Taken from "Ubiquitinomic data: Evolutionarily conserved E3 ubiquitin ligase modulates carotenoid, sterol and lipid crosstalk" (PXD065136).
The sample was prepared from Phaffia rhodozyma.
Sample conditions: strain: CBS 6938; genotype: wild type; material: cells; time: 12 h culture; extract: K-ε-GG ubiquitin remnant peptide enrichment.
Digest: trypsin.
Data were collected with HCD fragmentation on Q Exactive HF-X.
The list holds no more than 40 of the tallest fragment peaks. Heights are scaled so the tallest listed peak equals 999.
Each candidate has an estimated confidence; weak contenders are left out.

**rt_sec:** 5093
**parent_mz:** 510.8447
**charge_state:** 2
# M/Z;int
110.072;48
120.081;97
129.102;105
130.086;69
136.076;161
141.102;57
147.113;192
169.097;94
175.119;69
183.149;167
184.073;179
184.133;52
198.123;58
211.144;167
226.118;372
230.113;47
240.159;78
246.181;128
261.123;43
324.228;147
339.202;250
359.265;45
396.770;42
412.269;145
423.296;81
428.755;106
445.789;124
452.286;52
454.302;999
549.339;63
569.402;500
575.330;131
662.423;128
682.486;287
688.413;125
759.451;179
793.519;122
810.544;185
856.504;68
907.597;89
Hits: {"LPQIPLIVK": 0.99}
Formula: C50H89N11O11; Explained intensity: 72%; Bonds covered: 8 of 8; Protein: 60s ribosomal protein l28 (A0A0F7SY71); Protein positions: 117-125; Neutral mass: 1019.675 Da
Peak labels: 147.113 is y1 | 246.181 is y2 | 359.265 is y3 | 569.402 is y5 | 682.486 is y6 | 810.544 is y7 | 907.597 is y8 | 454.302 is y8^2+ | 211.144 is b2 | 339.202 is b3 | 452.286 is b4 | 549.339 is b5 | 662.423 is b6 | 129.102 is y1-18 | 130.086 is y1-17 | 793.519 is y7-17 | 445.789 is y8-17^2+ | 183.149 is a2 | 198.123 is PQ-28 internal | 226.118 is PQ internal | 324.228 is IPL internal | 423.296 is PLIV internal